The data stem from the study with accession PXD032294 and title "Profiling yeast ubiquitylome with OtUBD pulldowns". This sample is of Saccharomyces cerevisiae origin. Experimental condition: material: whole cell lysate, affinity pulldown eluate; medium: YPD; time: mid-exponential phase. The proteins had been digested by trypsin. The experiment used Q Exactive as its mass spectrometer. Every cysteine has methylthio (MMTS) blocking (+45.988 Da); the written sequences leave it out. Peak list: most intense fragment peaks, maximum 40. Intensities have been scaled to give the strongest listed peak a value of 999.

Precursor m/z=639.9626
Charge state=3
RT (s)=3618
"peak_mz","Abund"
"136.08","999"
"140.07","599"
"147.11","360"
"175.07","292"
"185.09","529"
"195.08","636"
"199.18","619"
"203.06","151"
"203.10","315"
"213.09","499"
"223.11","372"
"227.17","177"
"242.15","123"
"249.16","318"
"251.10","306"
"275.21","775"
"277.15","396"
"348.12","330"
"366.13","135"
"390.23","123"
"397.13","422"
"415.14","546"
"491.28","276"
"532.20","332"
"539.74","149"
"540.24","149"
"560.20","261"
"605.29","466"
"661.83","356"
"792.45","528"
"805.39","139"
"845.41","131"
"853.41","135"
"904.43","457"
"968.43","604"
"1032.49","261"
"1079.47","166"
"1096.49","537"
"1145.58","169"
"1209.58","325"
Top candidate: ETDSYLLQDM(+15.99)NTTDKK
Estimated confidence: high
Modified residues: oxidation on M10
Chemical formula: C79H128N20O33S
Intensity explained: 75%
Protein match: Chitin synthase 3 (CHS3, P29465)
Residues: 104-119
Protein's organism: Saccharomyces cerevisiae
Measured neutral mass: 1916.866 Da
Order not fixed by the main ion series: E1-Y5, M10-T12
Annotation:
- 147.11: y1
- 275.21: y2
- 390.23: y3
- 491.28: y4
- 853.41: y7
- 968.43: y8
- 1096.49: y9
- 1209.58: y10
- 605.29: y10++
- 661.83: y11++
- 904.43: y8-CH4SO
- 1032.49: y9-CH4SO
- 1079.47: y9-NH3
- 539.74: y9-H2O++
- 540.24: y9-NH3++
- 1145.58: y10-CH4SO
- 213.09: b2-H2O
- 415.14: b4-H2O
- 203.10: a2
- 175.07: internal DS-CO
- 199.18: internal LL-CO
- 203.06: internal DS
- 223.11: internal SY-CO
- 227.17: internal LL
- 242.15: internal LQ
- 249.16: internal YL-CO
- 251.10: internal SY
- 277.15: internal YL
- 348.12: internal DSY-H2O
- 366.13: internal DSY
- 136.08: imm. Y